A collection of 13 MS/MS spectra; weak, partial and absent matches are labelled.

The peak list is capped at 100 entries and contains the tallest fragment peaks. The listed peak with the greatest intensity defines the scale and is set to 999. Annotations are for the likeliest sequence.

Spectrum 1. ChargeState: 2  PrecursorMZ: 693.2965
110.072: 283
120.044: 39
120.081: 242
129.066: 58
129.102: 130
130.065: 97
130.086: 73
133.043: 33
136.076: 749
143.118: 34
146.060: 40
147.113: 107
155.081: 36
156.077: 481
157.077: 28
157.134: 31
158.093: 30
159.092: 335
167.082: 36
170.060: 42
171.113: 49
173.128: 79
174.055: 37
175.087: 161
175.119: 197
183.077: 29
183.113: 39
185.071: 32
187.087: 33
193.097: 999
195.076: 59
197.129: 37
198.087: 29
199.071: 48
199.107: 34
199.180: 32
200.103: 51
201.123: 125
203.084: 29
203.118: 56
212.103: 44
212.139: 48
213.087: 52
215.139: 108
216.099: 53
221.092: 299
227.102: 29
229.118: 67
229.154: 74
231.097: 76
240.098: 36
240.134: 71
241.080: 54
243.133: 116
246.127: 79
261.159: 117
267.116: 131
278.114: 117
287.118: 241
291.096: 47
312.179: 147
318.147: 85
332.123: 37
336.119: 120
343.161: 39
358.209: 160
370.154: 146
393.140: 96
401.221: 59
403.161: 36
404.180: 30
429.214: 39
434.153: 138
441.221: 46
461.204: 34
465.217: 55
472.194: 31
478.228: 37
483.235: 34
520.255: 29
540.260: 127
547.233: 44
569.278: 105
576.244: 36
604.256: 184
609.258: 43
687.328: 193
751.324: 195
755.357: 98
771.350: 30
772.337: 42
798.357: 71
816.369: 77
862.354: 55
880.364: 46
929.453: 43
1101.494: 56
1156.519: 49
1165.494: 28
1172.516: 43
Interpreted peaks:
156.077  y1 +H
287.118  y2 +M
434.153  y3 +M(ox)
547.233  y4 +L
604.256  y5 +G
751.324  y6 +F
880.364  y7 +E
1165.494  y10 +GDL
221.092  b2 +GY
278.114  b3 +G
393.140  b4 +D
370.154  y3-64
483.235  y4-64
540.260  y5-64
687.328  y6-64
816.369  y7-64
862.354  y7-18
929.453  y8-64
1101.494  y10-64
203.084  b2-18
193.097  a2
143.118  internal-GL-28
171.113  internal-GL
201.123  internal-DL-28
215.139  internal-LE-28
229.118  internal-DL
243.133  internal-LE
318.147  internal-GLM(ox)
336.119  internal-YGD
465.217  internal-FGLM(ox)
110.072  imm. H
120.081  imm. F
136.076  imm. Y
Peptide: GYGDLEFGLM(ox)MH
How sure: 95%
Molecular formula: C61H88N14O19S2
Backbone bonds with an ion: 10 of 11
Termini: one end was not made by the enzyme

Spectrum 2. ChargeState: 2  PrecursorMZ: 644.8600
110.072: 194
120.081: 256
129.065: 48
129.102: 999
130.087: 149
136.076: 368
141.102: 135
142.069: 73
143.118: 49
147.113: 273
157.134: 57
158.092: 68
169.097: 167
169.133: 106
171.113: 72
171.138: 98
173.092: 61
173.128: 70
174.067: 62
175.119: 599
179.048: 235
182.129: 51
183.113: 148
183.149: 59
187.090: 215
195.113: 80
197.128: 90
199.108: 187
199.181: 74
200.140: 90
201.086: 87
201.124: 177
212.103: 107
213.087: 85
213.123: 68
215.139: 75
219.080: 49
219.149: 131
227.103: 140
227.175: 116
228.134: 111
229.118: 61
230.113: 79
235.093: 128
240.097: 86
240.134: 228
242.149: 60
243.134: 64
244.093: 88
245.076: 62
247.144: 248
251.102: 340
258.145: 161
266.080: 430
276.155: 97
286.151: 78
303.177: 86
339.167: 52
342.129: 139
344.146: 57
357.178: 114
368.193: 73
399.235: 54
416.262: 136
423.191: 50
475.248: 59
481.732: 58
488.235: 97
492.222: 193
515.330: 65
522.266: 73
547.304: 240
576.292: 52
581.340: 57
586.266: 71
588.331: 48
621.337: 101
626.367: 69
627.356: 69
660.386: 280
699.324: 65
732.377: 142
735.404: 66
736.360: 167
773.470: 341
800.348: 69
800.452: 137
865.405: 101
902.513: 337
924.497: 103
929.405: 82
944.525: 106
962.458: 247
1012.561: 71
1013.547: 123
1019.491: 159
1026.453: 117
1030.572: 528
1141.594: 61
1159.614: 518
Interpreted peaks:
175.119  y1 +R
303.177  y2 +Q
416.262  y3 +L
547.304  y4 +M
660.386  y5 +L
773.470  y6 +L
902.513  y7 +E
1030.572  y8 +Q
1159.614  y9 +E
258.145  b2 +KE
158.092  y1-17
286.151  y2-17
399.235  y3-17
1012.561  y8-18
1013.547  y8-17
1141.594  y9-18
240.134  b2-18
368.193  b3-18
Peptide: KEQELLMLQR selected as M+1
How sure: 99%
Molecular formula: C55H98N16O17S
Backbone bonds with an ion: 9 of 9

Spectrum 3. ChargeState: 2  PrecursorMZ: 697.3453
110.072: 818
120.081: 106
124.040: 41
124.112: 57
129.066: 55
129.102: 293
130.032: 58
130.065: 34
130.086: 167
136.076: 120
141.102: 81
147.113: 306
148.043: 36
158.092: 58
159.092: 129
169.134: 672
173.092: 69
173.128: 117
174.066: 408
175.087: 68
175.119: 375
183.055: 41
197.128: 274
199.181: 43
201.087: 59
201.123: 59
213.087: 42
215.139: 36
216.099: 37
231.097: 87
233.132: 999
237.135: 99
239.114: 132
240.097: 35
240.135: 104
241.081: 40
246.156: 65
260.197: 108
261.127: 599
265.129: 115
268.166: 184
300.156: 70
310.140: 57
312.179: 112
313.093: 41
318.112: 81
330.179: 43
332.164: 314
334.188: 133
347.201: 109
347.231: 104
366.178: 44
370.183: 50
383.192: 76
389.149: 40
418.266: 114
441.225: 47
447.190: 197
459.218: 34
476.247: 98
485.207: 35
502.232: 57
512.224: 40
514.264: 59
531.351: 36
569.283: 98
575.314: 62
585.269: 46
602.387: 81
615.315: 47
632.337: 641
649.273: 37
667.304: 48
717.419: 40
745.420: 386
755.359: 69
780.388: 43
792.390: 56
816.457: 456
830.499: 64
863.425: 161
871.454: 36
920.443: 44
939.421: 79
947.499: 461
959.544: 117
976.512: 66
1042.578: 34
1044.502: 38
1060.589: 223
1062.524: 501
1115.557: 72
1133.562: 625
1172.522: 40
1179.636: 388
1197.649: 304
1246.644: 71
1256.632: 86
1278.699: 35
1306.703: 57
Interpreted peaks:
175.119  y1 +R
246.156  y2 +A
347.201  y3 +T
476.247  y4 +E
575.314  y5 +V
632.337  y6 +G
745.420  y7 +I
816.457  y8 +A
947.499  y9 +M
1062.524  y10 +D
1133.562  y11 +A
1246.644  y12 +L
261.127  b2 +M(ox)L
332.164  b3 +A
447.190  b4 +D
649.273  b6 +MA
158.092  y1-17
330.179  y3-17
459.218  y4-17
615.315  y6-17
1115.557  y11-18
197.128  b2-64
268.166  b3-64
383.192  b4-64
585.269  b6-64
233.132  a2
173.092  internal-TA
213.087  internal-ET-18
231.097  internal-ET
300.156  internal-LAD
318.112  internal-ADM
389.149  internal-ADMA
Peptide: M(ox)LADMAIGVETAR
How sure: 99%
Molecular formula: C57H100N16O20S2
Backbone bonds with an ion: 12 of 12
Termini: one end was not made by the enzyme

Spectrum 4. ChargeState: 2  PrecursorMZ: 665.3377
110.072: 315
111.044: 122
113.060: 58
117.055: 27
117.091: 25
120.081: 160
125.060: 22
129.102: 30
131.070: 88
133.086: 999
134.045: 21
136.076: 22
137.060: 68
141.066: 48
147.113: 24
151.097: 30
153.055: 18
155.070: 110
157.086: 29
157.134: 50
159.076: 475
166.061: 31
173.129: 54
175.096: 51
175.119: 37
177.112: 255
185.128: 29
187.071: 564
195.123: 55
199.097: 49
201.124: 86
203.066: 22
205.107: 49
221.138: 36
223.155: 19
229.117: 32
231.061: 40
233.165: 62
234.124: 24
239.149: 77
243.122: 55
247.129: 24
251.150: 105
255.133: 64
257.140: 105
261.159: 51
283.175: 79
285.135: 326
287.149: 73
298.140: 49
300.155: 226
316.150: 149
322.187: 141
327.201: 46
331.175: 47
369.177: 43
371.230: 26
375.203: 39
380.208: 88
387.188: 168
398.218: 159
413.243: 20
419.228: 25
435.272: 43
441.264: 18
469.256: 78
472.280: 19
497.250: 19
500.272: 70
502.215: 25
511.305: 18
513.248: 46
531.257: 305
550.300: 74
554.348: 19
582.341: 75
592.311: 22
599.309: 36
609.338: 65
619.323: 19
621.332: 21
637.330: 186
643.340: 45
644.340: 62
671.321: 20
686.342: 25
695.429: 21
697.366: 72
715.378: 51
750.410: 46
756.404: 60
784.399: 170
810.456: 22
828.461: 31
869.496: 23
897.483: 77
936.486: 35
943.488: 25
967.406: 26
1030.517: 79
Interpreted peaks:
134.045  y1 +D
247.129  y2 +L
531.257  y4 +HF
644.340  y5 +I
715.378  y6 +A
828.461  y7 +L
943.488  y8 +D
1030.517  y9 +S
187.071  b2 +DA
300.155  b3 +L
387.188  b4 +S
502.215  b5 +D
686.342  b7 +LA
936.486  b9 +IH
229.117  y2-18
513.248  y4-18
697.366  y6-18
810.456  y7-18
369.177  b4-18
159.076  a2
298.140  internal-LSD-18
316.150  internal-LSD
322.187  internal-AIH
398.218  internal-IHF
435.272  internal-LAIH
469.256  internal-AIHF
511.305  internal-IHFL
110.072  imm. H
120.081  imm. F
Peptide: DALSDLAIHFLD
How sure: 99%
Molecular formula: C60H92N14O20
Backbone bonds with an ion: 10 of 11
Termini: one end was not made by the enzyme

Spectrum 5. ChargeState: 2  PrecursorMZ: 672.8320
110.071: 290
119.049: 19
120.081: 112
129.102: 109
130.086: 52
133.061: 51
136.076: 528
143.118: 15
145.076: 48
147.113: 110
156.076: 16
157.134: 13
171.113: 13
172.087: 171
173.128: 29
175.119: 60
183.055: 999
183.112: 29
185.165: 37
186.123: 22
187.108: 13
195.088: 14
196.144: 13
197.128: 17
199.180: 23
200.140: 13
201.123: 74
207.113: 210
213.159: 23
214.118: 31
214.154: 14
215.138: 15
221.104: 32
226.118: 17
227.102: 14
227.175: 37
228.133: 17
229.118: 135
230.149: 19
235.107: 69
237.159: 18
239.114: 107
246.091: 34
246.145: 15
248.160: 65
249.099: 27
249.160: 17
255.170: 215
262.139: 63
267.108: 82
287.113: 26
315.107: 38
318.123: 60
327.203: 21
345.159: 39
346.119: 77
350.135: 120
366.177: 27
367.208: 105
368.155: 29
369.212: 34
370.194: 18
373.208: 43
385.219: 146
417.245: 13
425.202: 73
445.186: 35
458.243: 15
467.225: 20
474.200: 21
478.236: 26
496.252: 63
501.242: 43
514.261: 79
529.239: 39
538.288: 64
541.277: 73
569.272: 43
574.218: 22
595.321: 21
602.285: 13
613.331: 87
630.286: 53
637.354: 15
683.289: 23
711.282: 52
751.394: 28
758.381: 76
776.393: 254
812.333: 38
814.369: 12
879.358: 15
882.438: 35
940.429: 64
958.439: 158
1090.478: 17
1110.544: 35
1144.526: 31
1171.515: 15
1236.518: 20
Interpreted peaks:
147.113  y1 +K
262.139  y2 +D
425.202  y3 +Y
538.288  y4 +L
637.354  y5 +V
751.394  y6 +N
882.438  y7 +M
1110.544  y9 +DL
235.107  b2 +YA
350.135  b3 +D
129.102  y1-18
130.086  y1-17
207.113  a2
327.203  internal-NVL
345.159  internal-MNV
458.243  internal-LMNV
474.200  internal-DLMN
136.076  imm. Y
Peptide: YADLMNVLYDK
How sure: 95%
Molecular formula: C61H93N13O19S
Backbone bonds with an ion: 9 of 10
Termini: one end was not made by the enzyme

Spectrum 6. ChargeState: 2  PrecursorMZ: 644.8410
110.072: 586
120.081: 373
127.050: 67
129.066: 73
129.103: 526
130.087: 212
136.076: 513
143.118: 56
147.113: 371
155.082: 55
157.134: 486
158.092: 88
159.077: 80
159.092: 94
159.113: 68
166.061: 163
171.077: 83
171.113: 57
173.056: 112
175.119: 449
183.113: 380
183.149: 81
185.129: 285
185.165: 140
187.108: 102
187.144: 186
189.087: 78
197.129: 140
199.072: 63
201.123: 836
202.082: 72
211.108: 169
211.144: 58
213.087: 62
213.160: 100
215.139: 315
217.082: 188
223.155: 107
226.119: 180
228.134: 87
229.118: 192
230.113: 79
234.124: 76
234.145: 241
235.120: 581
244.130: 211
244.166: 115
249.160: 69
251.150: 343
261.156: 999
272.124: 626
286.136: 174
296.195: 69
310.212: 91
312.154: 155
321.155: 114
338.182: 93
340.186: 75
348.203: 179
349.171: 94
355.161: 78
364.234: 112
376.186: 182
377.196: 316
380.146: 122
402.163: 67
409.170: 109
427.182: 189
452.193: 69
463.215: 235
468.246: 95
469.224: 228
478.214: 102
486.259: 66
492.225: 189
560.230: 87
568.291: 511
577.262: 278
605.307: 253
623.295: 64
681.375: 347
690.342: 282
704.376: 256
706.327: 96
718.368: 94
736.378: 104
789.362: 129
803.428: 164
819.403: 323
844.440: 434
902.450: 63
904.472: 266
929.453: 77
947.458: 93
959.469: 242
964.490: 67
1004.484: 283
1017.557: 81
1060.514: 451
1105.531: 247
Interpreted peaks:
147.113  y1 +K
261.156  y2 +N
376.186  y3 +N(deam)
463.215  y4 +S
577.262  y5 +N
690.342  y6 +L
803.428  y7 +L
904.472  y8 +T
1017.557  y9 +L
173.056  b2 +GD
272.124  b3 +V
486.259  b5 +LT
129.103  y1-18
130.087  y1-17
560.230  y5-17
468.246  b5-18
244.130  a3
Peptide: GDVLTLLNSN(deam)NK
How sure: 95%
Molecular formula: C54H93N15O21
Backbone bonds with an ion: 10 of 11

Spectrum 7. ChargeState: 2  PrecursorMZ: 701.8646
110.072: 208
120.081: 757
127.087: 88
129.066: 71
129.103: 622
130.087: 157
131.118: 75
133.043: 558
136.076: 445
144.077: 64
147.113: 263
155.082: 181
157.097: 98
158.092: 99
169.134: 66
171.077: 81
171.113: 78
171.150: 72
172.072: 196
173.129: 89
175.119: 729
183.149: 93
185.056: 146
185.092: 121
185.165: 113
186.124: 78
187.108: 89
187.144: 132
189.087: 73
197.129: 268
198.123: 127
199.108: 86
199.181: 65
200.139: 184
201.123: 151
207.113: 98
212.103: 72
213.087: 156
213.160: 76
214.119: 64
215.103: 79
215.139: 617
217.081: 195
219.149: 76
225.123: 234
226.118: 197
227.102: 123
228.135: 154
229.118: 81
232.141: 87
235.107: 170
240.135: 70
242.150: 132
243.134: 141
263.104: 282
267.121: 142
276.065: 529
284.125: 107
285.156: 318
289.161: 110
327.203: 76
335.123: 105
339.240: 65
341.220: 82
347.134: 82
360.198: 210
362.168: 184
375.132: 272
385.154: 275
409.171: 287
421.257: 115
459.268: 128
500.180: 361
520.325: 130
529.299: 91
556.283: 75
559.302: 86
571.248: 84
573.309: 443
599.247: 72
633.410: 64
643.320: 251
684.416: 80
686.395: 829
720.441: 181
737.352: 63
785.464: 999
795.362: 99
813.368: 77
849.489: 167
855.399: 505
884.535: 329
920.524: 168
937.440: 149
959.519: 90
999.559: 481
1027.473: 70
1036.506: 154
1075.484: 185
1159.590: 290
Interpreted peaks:
175.119  y1 +R
289.161  y2 +N
360.198  y3 +A
459.268  y4 +V
573.309  y5 +N
686.395  y6 +L
785.464  y7 +V
884.535  y8 +V
999.559  y9 +D
1159.590  y10 +C(cam)
243.134  b2 +EL
158.092  y1-17
556.283  y5-17
225.123  b2-18
385.154  b3-18
500.180  b4-18
599.247  b5-18
215.139  a2
285.156  internal-NVA
327.203  internal-VLN
375.132  internal-C(cam)DV
133.043  imm. C(cam)
Peptide: ELC(cam)DVVLNVANR selected as M+1
How sure: 99%
Molecular formula: C58H100N18O20S
Backbone bonds with an ion: 10 of 11

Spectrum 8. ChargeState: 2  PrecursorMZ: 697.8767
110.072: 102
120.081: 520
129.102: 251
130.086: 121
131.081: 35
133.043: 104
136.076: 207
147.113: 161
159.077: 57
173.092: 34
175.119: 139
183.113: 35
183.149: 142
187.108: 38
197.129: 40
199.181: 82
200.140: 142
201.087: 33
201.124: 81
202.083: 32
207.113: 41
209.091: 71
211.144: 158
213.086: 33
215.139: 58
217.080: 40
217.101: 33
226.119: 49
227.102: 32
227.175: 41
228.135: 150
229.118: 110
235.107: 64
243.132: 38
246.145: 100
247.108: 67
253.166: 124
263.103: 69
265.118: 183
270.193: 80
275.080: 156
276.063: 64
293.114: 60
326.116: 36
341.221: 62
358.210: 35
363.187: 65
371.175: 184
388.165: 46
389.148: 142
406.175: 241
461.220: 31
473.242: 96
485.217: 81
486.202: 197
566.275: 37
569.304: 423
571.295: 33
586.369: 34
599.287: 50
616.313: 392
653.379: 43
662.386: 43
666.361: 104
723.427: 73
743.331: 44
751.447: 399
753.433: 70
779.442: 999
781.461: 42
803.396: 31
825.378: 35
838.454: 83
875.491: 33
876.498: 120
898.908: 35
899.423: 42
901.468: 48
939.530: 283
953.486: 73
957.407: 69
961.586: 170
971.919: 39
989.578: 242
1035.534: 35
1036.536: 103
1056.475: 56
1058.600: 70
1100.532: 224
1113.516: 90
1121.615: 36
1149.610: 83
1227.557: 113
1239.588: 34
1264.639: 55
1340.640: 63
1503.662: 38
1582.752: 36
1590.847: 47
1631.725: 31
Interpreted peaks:
246.145  y2 +NL
406.175  y3 +C(cam)
616.313  y5 +PI
270.193  b2 +IR
569.304  b5 +PSD
666.361  b6 +P
779.442  b7 +I
876.498  b8 +P
989.578  b9 +I
1149.610  b10 +C(cam)
228.135  y2-18
229.118  y2-17
388.165  y3-18
389.148  y3-17
599.287  y5-17
1264.639  y11-17
253.166  b2-17
751.447  a7
961.586  a9
1121.615  a10
371.175  internal-PIC(cam)
485.217  internal-PIC(cam)N
133.043  imm. C(cam)
Peptide: IRPSDPIPIC(cam)NL
How sure: 99%
Molecular formula: C61H103N17O18S
Backbone bonds with an ion: 7 of 11
Termini: one end was not made by the enzyme

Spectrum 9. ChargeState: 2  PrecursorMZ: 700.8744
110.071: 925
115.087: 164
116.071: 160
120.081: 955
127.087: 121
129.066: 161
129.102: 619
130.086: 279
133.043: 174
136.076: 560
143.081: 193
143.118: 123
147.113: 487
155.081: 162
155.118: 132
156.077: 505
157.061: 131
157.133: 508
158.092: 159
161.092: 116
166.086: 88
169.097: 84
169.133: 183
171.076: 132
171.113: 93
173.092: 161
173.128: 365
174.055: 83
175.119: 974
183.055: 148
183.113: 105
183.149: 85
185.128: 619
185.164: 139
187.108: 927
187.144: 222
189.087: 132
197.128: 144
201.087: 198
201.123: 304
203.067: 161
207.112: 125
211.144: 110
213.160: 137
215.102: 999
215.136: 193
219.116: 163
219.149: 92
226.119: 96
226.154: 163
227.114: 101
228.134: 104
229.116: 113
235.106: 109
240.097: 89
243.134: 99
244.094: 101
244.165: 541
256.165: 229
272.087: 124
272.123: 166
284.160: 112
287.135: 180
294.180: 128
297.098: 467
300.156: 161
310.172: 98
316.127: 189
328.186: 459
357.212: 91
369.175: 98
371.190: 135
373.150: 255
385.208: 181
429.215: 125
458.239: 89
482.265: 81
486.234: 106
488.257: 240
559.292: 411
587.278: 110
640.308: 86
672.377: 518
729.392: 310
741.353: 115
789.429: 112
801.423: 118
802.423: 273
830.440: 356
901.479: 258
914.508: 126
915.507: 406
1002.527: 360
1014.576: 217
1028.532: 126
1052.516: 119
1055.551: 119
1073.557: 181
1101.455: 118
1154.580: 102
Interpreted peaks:
147.113  y1 +K
244.165  y2 +P
672.377  y5 +PW(diox)L
830.440  y7 +TG
901.479  y8 +A
1002.527  y9 +T
1073.557  y10 +A
215.102  b2 +DV
328.186  b3 +L
129.102  y1-18
130.086  y1-17
226.154  y2-18
1055.551  y10-18
310.172  b3-18
482.265  b5-18
187.108  a2
357.212  internal-LATA
373.150  internal-GPW(diox)
429.215  internal-PW(diox)L
486.234  internal-GPW(diox)L
Peptide: DVLATATGPW(diox)LPK
How sure: 80%

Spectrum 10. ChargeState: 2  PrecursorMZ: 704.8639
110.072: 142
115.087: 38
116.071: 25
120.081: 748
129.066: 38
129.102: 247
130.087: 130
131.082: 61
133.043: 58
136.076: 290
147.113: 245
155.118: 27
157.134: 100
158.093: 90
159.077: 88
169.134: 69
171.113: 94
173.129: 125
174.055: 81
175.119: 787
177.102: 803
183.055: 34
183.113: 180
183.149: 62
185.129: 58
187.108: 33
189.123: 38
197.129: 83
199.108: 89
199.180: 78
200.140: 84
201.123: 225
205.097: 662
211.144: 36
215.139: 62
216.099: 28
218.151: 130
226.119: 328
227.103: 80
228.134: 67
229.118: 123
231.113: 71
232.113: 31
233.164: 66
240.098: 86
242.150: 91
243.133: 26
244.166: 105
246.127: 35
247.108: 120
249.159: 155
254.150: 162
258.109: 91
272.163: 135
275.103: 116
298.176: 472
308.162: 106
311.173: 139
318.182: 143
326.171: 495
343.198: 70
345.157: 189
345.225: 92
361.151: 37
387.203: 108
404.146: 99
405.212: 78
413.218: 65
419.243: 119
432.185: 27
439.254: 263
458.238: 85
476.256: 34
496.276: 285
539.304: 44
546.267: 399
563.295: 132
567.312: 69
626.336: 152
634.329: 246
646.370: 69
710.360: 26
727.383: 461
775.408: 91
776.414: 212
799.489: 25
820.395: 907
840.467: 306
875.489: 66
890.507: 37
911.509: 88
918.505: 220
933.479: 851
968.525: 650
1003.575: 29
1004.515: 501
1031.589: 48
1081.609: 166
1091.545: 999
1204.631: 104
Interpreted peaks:
175.119  y1 +R
345.225  y3 +AV
563.295  y4 +W(diox)
634.329  y5 +A
820.395  y7 +DA
933.479  y8 +L
1004.515  y9 +A
1091.545  y10 +S
1204.631  y11 +L
205.097  b2 +GF
318.182  b3 +L
405.212  b4 +S
476.256  b5 +A
158.093  y1-17
387.203  b4-18
458.238  b5-18
177.102  a2
131.082  internal-SA-28
157.134  internal-AL-28
159.077  internal-SA
171.113  internal-AV
173.129  internal-LS-28
183.113  internal-LS-18
185.129  internal-AL
201.123  internal-LS
229.118  internal-LD
254.150  internal-LSA-18
258.109  internal-DAA
272.163  internal-LSA
361.151  internal-AAW(diox)
432.185  internal-AAW(diox)A
120.081  imm. F
Peptide: GFLSALDAAW(diox)AVR
How sure: 90%
Molecular formula: C64H97N17O19
Backbone bonds with an ion: 9 of 12

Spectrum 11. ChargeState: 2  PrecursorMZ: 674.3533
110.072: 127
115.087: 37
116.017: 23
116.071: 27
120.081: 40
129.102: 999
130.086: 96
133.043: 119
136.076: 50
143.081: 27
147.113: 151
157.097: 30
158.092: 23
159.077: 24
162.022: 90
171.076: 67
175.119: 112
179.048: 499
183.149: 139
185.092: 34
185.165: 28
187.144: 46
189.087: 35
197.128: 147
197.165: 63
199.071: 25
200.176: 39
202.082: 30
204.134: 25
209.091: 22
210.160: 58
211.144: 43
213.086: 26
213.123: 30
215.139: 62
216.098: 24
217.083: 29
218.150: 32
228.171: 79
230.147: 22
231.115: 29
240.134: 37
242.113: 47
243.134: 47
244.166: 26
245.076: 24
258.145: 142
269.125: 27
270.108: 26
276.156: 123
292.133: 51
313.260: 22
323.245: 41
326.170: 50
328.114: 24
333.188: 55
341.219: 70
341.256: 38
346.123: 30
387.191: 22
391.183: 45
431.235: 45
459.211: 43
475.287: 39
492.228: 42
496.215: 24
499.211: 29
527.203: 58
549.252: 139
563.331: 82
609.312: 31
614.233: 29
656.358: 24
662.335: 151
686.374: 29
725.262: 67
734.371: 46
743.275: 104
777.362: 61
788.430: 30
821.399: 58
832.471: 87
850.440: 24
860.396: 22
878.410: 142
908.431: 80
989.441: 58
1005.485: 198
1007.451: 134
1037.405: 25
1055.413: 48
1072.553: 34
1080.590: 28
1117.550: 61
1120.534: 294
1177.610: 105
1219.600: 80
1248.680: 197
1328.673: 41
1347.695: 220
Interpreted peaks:
147.113  y1 +K
276.156  y2 +E
391.183  y3 +D
492.228  y4 +T
549.252  y5 +G
662.335  y6 +L
777.362  y7 +D
878.410  y8 +T
1007.451  y9 +E
1120.534  y10 +I
1219.600  y11 +V
228.171  b2 +KV
341.256  b3 +I
686.374  b6 +ETD
1072.553  b10
129.102  y1-18
130.086  y1-17
258.145  y2-18
860.396  y8-18
989.441  y9-18
210.160  b2-18
211.144  b2-17
323.245  b3-18
200.176  a2
313.260  a3
1347.695  p
328.114  internal-ETD-18
346.123  internal-ETD
459.211  internal-IETD
Peptide: KVIETDLGTDEK
How sure: 99%
Molecular formula: C57H98N14O23
Backbone bonds with an ion: 11 of 11
Termini: one end was not made by the enzyme

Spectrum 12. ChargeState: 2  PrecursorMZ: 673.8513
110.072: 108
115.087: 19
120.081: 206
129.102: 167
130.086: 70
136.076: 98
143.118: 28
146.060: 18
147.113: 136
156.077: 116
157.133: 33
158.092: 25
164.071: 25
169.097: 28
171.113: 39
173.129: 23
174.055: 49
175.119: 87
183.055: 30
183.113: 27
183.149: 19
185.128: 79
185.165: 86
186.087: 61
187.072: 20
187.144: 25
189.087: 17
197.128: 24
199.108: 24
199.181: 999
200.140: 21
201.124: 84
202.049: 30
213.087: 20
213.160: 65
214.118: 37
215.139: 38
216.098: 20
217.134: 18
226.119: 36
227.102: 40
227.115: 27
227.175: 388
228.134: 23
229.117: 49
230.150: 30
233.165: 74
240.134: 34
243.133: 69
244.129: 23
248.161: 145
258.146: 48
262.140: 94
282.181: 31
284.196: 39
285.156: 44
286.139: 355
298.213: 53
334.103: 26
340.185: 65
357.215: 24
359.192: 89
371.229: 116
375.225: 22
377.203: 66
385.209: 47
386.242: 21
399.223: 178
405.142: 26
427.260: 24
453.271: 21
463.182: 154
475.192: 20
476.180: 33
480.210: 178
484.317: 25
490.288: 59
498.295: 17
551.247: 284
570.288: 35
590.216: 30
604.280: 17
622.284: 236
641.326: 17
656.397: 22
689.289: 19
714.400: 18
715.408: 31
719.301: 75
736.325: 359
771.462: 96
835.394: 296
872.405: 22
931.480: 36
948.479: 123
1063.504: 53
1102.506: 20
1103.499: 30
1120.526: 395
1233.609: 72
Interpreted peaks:
147.113  y1 +K
262.140  y2 +D
480.210  y3 +W(diox)
551.247  y4 +A
622.284  y5 +A
736.325  y6 +N
835.394  y7 +V
948.479  y8 +I
1063.504  y9 +D
1120.526  y10 +G
1233.609  y11 +L
227.175  b2 +IL
284.196  b3 +G
399.223  b4 +D
129.102  y1-18
130.086  y1-17
244.129  y2-18
463.182  y3-17
719.301  y6-17
1102.506  y10-18
1103.499  y10-17
199.181  a2
371.229  a4
143.118  internal-LG-28
158.092  internal-NA-28
171.113  internal-LG
185.165  internal-IV-28
186.087  internal-NA
201.124  internal-DI-28
213.160  internal-IV
214.118  internal-VN
229.117  internal-DI
285.156  internal-VNA
286.139  internal-LGD
334.103  internal-W(diox)D
385.209  internal-GDIV
405.142  internal-AW(diox)D
475.192  internal-NAAW(diox)
476.180  internal-AAW(diox)D
Peptide: ILGDIVNAAW(diox)DK
How sure: 90%
Molecular formula: C60H95N15O20
Backbone bonds with an ion: 11 of 11

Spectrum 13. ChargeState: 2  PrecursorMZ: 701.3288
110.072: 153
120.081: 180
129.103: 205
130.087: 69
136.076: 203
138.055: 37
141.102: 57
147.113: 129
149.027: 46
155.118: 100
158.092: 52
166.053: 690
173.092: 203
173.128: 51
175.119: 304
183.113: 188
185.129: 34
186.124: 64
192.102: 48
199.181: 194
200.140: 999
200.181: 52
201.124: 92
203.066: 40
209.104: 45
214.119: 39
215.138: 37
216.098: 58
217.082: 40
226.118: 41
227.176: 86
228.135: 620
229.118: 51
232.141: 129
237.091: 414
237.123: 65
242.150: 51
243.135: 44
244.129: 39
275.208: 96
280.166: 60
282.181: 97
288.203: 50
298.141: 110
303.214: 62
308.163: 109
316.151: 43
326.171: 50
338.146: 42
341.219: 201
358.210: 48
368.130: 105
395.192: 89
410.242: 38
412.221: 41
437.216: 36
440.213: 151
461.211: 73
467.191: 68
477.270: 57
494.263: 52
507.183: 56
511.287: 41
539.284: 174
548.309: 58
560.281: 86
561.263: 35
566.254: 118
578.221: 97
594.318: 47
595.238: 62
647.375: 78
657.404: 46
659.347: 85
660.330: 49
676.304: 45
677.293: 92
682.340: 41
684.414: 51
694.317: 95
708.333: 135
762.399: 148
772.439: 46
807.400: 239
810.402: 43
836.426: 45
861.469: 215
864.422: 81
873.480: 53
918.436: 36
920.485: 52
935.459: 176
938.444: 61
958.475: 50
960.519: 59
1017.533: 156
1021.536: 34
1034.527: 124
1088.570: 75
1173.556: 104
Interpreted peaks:
166.053  y1 +M(ox)
237.091  y2 +A
368.130  y3 +M
228.135  b2 +NL
341.219  b3 +I
864.422  b7
935.459  b8 +A
1034.527  b9 +V
173.092  y2-64
918.436  b8-17
200.140  a2
836.426  a7
338.146  internal-EHA
437.216  internal-EHAV
467.191  internal-EEHA
110.072  imm. H
Peptide: NLIQEEHAVMAM(ox)
How sure: 99%
Molecular formula: C58H96N16O20S2
Backbone bonds with an ion: 7 of 11
Termini: one end was not made by the enzyme

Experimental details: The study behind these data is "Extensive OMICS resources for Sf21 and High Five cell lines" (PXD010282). The study's record names Spodoptera frugiperda and Trichoplusia ni. The enzyme used for digestion was trypsin. Note that fragments of known charge are reported as if singly charged.